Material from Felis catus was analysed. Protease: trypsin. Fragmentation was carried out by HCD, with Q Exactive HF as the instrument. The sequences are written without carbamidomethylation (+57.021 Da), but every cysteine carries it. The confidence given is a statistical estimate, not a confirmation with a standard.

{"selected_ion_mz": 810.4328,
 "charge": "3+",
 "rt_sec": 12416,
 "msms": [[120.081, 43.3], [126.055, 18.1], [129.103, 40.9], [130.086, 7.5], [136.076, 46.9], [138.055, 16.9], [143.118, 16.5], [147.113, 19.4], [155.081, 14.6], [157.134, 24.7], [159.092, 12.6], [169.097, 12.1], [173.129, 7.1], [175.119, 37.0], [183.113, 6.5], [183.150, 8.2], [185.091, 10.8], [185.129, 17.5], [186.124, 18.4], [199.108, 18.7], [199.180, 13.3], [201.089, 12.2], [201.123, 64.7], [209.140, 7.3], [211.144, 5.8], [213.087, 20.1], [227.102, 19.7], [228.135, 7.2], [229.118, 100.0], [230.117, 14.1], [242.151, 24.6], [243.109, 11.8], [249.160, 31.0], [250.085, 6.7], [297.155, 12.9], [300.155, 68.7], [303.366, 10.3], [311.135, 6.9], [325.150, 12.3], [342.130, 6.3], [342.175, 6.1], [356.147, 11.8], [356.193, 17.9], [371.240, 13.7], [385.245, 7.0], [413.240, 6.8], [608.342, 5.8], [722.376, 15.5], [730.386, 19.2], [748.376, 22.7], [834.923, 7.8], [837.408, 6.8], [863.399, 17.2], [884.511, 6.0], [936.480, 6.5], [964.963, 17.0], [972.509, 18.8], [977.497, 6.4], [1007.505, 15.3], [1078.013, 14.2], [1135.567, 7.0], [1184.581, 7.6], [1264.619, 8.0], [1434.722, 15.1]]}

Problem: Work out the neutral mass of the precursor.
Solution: It comes to 2428.277 Da, via (m/z − 1.00728) × 3.

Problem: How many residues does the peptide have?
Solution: A total of 22 residues.

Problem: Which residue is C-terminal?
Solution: Lysine [K].

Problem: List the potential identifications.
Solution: VEAILQNVQGLEQAVDNFEGKK 99%

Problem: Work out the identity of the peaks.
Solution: 229.118: b2; 300.155: b3; 201.123: a2; 120.081: imm(F); 129.103: y1-18; 147.113: y1; 356.193: internal-LQN; 722.376: y6; 1007.505: y9; 1434.722: y13; 1264.619: y11; 130.086: y1-17; 385.245: a4; 1135.567: y10; 413.240: b4; 837.408: y7; 936.480: y8; 342.175: internal-QNV; 608.342: y5